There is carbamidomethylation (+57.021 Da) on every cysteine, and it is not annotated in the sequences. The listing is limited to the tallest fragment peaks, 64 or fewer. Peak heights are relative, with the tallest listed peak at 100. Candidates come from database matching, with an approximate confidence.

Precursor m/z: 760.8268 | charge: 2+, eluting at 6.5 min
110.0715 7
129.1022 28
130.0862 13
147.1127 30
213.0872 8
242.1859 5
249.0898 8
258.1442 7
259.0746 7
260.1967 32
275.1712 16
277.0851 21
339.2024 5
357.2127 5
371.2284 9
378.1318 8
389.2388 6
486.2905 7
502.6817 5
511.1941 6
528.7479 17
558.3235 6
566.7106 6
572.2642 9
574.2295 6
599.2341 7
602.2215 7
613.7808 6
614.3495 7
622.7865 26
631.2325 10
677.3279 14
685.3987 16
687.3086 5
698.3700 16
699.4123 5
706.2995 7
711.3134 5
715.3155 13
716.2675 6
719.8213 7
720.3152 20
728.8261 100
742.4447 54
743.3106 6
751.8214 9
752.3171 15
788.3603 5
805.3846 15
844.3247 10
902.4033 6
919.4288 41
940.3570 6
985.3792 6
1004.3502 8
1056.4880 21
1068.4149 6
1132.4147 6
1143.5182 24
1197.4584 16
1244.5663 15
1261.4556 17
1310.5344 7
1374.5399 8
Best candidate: M[Oxidation]ETSHNQCQELK - 0.99
PTMs: oxidation on M1
Molecular formula: C59H97N19O24S2
Mass error: -0.3 ppm
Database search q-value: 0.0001
Protein match: CAP-Gly domain-containing linker protein 1 (CLIP1, P30622)
Protein positions: 1015-1026
Observed mass: 1519.639 Da
Fragment matches:
* 110.07 = H immonium
* 129.10 = y1-H2O
* 130.09 = y1-NH3
* 147.11 = y1
* 213.09 = b2-CH4SO
* 242.19 = y2-H2O
* 249.09 = a2
* 259.07 = b2-H2O
* 260.20 = y2
* 277.09 = b2
* 371.23 = y3-H2O
* 378.13 = b3
* 389.24 = y3
* 502.68 = b8²⁺
* 528.75 = y8²⁺
* 566.71 = b9²⁺
* 572.26 = y9²⁺
* 574.23 = a5
* 602.22 = b5
* 613.78 = y10-H2O²⁺
* 622.79 = y10²⁺
* 631.23 = b10²⁺
* 677.33 = y5
* 687.31 = y11²⁺
* 716.27 = b6
* 728.83 = p-CH4SO²⁺
* 751.82 = p-H2O²⁺
* 752.32 = p-NH3²⁺
* 788.36 = y6-NH3
* 805.38 = y6
* 844.32 = b7
* 902.40 = y7-NH3
* 919.43 = y7
* 940.36 = b8-CH4SO
* 1004.35 = b8
* 1056.49 = y8
* 1068.41 = b9-CH4SO
* 1132.41 = b9
* 1143.52 = y9
* 1197.46 = b10-CH4SO
* 1244.57 = y10
* 1261.46 = b10
* 1310.53 = b11-CH4SO
* 1374.54 = b11

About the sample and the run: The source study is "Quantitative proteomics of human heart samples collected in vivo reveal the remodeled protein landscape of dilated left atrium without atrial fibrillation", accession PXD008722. The biological source of the sample is Homo sapiens. Recorded for this sample: material: right atrium biopsy; clinical group: mitral valve regurgitation; fraction: 8. The peptides result from digestion with trypsin. Mass spectrometer Q Exactive, fragmentation HCD.